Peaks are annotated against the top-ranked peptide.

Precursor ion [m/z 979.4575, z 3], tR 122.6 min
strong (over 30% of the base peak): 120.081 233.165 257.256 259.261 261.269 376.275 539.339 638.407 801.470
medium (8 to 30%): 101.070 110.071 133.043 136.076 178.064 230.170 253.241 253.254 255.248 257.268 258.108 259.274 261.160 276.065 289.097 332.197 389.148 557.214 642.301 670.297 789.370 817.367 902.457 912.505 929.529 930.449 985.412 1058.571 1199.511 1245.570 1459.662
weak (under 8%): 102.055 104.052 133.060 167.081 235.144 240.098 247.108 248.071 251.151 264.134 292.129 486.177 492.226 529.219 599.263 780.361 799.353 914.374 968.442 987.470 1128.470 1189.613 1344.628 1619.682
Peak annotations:
* 376.28 = y1 +K(+229.16)
* 539.34 = y2 +Y
* 638.41 = y3 +V
* 801.47 = y4 +Y
* 929.53 = y5 +Q
* 1058.57 = y6 +E
* 1189.61 = y7 +M
* 261.16 = b2 +FL
* 332.20 = b3 +A
* 492.23 = b4 +C(+57.02)
* 817.37 = b7 +STH
* 930.45 = b8 +L
* 987.47 = b9 +G
* 1245.57 = b12 +SGN
* 1344.63 = b13 +V
* 1459.66 = b14 +D
* 1619.68 = b15 +C(+57.02)
* 1199.51 = b21²⁺
* 912.51 = y5-NH3
* 799.35 = b7-H2O
* 233.17 = a2
* 789.37 = a7
* 902.46 = a8
* 240.10 = internal EQ-H2O
* 248.07 = internal C(+57.02)S
* 251.15 = internal HL
* 258.11 = internal EQ
* 264.13 = internal QY-CO
* 276.07 = internal DC(+57.02)
* 289.10 = internal C(+57.02)Q
* 292.13 = internal QY
* 389.15 = internal QME
* 486.18 = internal C(+57.02)STH
* 101.07 = immonium Q
* 102.06 = immonium E
* 104.05 = immonium M
* 110.07 = immonium H
* 120.08 = immonium F
* 133.04 = immonium C(cam)
* 136.08 = immonium Y
* 230.17 = cleaved tag
Rank 1: FLAC(+57.02)STHLGSGNVDC(+57.02)QMEQYVYK(+229.16) 99%
Modifications: carbamidomethylation on C4, carbamidomethylation on C15 and a TMT 6/10/11-plex tag on K23; Precursor mass error: +0.0 ppm; Matched intensity: 67%; Cleavages seen: 17 of 22; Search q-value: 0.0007; Taxon: Mytilus galloprovincialis; Precursor neutral mass: 2935.351 Da

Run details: This one is from Mytilus galloprovincialis. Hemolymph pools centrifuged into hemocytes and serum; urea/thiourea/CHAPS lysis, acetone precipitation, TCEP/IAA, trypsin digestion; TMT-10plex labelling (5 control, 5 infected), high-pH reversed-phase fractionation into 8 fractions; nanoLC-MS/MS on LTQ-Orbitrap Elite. Sample details: run type: fraction series; material: hemocytes; tmt mix: 5 control and 5 Vibrio splendidus infected pools; fraction: high pH fraction 5. The peptides come from proteins digested with trypsin. Measured on LTQ Orbitrap Elite.